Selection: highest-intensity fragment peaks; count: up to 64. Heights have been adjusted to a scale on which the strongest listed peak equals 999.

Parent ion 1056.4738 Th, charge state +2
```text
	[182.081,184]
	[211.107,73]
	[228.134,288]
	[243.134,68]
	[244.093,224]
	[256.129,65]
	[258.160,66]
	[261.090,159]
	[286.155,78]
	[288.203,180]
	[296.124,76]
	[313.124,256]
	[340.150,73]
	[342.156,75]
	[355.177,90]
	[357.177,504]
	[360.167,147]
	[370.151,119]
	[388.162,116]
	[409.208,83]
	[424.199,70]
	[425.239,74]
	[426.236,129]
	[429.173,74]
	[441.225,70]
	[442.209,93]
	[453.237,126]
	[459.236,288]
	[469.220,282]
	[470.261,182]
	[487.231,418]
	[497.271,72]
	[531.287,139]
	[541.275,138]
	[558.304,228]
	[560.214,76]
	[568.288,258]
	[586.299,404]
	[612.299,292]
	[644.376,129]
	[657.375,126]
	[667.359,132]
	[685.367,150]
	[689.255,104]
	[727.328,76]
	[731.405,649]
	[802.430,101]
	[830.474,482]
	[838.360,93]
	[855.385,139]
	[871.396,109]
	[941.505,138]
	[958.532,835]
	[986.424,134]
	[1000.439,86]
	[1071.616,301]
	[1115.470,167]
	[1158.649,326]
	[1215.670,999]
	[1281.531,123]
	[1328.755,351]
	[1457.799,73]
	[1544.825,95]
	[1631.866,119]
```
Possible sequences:
1. GGSWVVVDPTINADQMEMY (90%)
Theoretical neutral mass: 2110.9340 Da | Cleavages seen: 6 of 18 | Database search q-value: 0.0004 | Source protein: Acetyl-CoA carboxylase (ACC1, Q00955) | Residues: 1997-2015 | Species: Saccharomyces cerevisiae | Observed mass: 2110.933 Da | Residues the ladder does not order: G1-W4, D8-E17
Assigned peaks: 182.081 -> y1+, 313.124 -> y2+, 388.162 -> b4+, 487.231 -> b5+, 586.299 -> b6+, 685.367 -> b7+, 370.151 -> b4-H2O+, 469.220 -> b5-H2O+, 568.288 -> b6-H2O+, 667.359 -> b7-H2O+, 360.167 -> a4+, 459.236 -> a5+, 558.304 -> a6+, 657.375 -> a7+

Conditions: The sample material stems from Saccharomyces cerevisiae. Conditions of this sample: material: affinity pull-down eluate. The digestion used trypsin. MS/MS acquired on Orbitrap Fusion Lumos. The software merged each recognised isotope cluster into one peak at charge 1.